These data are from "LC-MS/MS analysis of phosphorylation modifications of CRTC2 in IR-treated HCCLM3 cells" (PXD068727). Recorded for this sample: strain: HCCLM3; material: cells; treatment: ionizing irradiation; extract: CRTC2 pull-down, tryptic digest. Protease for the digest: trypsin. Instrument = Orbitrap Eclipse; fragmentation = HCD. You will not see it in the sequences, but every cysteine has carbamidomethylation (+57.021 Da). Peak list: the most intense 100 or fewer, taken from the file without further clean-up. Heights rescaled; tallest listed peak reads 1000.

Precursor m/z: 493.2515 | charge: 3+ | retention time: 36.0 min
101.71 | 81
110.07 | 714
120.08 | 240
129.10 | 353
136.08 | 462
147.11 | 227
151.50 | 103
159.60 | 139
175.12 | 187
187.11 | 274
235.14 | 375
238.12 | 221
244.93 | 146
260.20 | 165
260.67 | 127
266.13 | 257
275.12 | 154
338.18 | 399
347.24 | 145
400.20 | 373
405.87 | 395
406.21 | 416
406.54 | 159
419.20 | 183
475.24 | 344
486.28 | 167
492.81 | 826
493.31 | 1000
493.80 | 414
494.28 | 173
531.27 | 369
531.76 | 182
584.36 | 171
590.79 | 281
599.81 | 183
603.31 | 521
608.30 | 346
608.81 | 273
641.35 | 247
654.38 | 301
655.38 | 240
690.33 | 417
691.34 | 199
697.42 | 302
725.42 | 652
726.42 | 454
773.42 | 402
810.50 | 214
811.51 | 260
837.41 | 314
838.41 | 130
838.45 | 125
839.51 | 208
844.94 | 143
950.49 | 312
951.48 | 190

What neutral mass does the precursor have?
1476.733 Da, where the mass equals 3 times (m/z − 1.00728).

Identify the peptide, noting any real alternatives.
{"YVHQLFSQHYR": "99%"}

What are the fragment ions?
110.07 is Imm-H, 120.08 is Imm-F, 136.08 is Imm-Y, 175.12 is y1, 235.14 is a2, 238.12 is y3 2+, 266.13 is int. HQ, 338.18 is y2, 400.20 is b3, 405.87 is y9 3+, 406.21 is y9 3+ isotope, 406.54 is y9 3+ 2nd isotope, 419.20 is y6 2+, 475.24 is y3, 531.27 is y8-NH3 2+, 603.31 is y4, 608.30 is y9 2+, 608.81 is y9 2+ isotope, 641.35 is b5, 690.33 is y5, 691.34 is y5 isotope, 837.41 is y6, 838.41 is y6 isotope, 950.49 is y7